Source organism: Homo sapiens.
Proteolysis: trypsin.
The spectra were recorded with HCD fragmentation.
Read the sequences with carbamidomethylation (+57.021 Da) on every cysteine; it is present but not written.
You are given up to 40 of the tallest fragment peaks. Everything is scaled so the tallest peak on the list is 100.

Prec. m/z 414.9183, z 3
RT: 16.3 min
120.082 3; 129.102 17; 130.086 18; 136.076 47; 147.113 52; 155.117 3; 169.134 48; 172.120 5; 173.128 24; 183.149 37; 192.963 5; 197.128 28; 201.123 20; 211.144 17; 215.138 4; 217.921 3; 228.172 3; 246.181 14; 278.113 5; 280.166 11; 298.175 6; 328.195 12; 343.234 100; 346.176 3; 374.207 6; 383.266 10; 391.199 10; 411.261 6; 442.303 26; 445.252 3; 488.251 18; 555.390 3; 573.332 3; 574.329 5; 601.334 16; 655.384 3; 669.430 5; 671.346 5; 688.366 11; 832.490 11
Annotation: 147.113 (y(1)) | 246.181 (y(2)) | 343.234 (y(3)) | 172.120 (y(3)^2) | 442.303 (y(4)) | 555.390 (y(5)) | 669.430 (y(6)) | 832.490 (y(7)) | 201.123 (b(2)) | 298.175 (b(3)) | 411.261 (b(4)) | 574.329 (b(5)) | 688.366 (b(6)) | 129.102 (y(1)-H2O) | 130.086 (y(1)-NH3) | 228.172 (y(2)-H2O) | 280.166 (b(3)-H2O) | 671.346 (b(6)-NH3) | 173.128 (a(2)) | 383.266 (a(4)) | 169.134 (internal VP-CO) | 183.149 (internal PI-CO) | 197.128 (internal VP) | 211.144 (internal PI) | 278.113 (internal YN) | 374.207 (internal PIY) | 391.199 (internal IYN) | 488.251 (internal PIYN) | 601.334 (internal PIYNL) | 136.076 (Y immonium)
Candidates:
* LSPIYNLVPVK	0.99
Elemental formula: C60H99N13O15
Calculated monoisotopic mass: 1241.7384 Da
Matched intensity: 93%
Backbone bonds with an ion: 9 of 10
Source protein: Complement component C9 (C9, P02748)
Location: 473-483
Species: Homo sapiens